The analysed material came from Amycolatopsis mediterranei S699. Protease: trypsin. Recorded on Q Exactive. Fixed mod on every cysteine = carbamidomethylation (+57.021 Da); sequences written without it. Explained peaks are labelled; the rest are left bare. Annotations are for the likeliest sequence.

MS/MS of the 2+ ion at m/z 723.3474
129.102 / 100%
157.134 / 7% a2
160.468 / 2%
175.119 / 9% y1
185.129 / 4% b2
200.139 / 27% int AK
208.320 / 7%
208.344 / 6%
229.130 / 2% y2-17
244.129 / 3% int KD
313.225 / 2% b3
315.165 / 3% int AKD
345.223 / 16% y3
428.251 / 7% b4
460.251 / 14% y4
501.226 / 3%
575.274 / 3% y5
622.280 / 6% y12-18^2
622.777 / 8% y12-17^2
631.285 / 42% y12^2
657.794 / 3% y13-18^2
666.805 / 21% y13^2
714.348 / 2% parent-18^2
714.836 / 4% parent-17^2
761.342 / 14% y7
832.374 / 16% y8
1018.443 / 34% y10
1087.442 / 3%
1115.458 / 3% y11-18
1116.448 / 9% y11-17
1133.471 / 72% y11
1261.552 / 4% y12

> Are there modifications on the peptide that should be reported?
None to report.

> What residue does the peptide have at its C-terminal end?
R (arginine).

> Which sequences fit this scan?
IAKDGEAGEDDVAR (high)